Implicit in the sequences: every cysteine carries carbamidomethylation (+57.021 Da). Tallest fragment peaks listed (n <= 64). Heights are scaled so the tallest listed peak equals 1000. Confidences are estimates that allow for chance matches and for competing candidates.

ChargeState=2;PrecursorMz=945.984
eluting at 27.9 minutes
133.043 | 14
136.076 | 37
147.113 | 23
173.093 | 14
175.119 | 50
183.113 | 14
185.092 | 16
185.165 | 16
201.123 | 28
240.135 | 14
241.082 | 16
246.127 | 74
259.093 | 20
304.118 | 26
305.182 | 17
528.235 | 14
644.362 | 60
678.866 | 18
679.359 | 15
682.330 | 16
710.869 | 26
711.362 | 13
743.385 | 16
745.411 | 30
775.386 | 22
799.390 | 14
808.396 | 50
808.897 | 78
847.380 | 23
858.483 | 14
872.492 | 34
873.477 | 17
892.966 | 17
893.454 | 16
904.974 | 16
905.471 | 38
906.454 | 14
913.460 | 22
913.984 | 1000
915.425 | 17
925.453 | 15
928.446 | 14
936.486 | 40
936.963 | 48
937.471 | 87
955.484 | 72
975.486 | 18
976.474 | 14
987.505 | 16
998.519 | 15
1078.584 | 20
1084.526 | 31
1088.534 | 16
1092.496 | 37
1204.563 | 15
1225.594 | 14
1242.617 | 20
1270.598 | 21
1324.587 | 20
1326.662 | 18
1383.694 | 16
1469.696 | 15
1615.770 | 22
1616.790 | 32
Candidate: LVEENRVDESVLSM[+15.9949]VR - probable, 90%
Modifications: oxidation on M14
Molecular formula: C78H135N23O29S
Calculated monoisotopic mass: 1889.9517 Da
Explained intensity: 53%
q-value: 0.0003
Precursor neutral mass: 1889.953 Da
Order taken from the database: L1-E3, N5-D8, S10-V15
Fragment matches:
175.119,y1
185.165,a2
678.866,y12-CH4SO(2+)
710.869,y12(2+)
743.385,y13-CH4SO(2+)
775.386,y13(2+)
913.984,precursor-CH4SO(2+)
936.486,y8
937.471,precursor-NH3(2+)
955.484,b8
987.505,y9-CH4SO
1084.526,b9

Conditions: The material is from Pocillopora acuta. Sample conditions: material: whole larvae (pool of 10); time: planula larva. The proteins underwent trypsin digestion. The fragmentation method was HCD, and the measurements were made on Q Exactive HF.